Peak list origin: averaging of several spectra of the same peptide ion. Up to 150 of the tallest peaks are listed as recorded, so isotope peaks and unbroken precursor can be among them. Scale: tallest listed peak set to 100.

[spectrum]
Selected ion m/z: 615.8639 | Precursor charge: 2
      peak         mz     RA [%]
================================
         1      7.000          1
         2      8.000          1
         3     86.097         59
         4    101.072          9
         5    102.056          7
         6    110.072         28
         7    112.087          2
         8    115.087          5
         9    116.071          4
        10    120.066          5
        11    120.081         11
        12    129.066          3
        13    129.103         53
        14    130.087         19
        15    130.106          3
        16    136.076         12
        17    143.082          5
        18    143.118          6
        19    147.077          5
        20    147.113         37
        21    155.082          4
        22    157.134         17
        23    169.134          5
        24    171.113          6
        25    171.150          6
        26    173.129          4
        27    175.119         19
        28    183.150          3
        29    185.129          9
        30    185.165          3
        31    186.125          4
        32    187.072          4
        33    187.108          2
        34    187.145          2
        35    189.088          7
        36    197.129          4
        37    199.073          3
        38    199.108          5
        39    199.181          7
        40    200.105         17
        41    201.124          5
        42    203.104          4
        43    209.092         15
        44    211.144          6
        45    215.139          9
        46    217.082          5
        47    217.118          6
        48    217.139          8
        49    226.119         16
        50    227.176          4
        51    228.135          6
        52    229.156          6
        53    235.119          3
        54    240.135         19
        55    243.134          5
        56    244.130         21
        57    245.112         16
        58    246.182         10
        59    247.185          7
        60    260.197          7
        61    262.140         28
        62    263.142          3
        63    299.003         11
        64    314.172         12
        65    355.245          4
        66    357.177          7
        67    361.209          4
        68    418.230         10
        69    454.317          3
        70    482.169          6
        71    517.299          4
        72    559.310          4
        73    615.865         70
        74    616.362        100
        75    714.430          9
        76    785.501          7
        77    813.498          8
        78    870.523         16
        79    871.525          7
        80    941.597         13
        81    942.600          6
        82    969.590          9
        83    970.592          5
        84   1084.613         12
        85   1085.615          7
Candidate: VVRVPYVGVDK
Assignment confidence: firm
PTMs: none
Calculated mass: 1229.7132 Da
Backbone bonds with an ion: 7 of 10
Source protein: D-galactose/methyl-galactoside binding periplasmic protein MglB (mglB, P0AEE5)
Position in protein: 313-323
Protein's organism: Escherichia coli
Residues the ladder does not order: V1-R3, P5-Y6
Peak labels: 112.087 -> R-NH3 immonium, 129.103 -> y1-H2O, 130.087 -> y1-NH3, 130.106 -> y1-H2O isotope, 136.076 -> Y immonium, 147.113 -> y1, 171.150 -> a2, 244.130 -> y2-H2O, 245.112 -> y2-NH3, 262.140 -> y2, 263.142 -> y2 isotope, 355.245 -> b3, 361.209 -> y3, 418.230 -> y4, 454.317 -> b4, 517.299 -> y5, 615.865 -> precursor²⁺, 616.362 -> precursor²⁺ isotope, 714.430 -> b6, 785.501 -> a7, 813.498 -> b7, 870.523 -> b8, 871.525 -> b8 isotope, 941.597 -> a9, 942.600 -> a9 isotope, 969.590 -> b9, 970.592 -> b9 isotope, 1084.613 -> b10, 1085.615 -> b10 isotope

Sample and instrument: The analysed material came from Escherichia coli. Spectra were acquired by HCD fragmentation.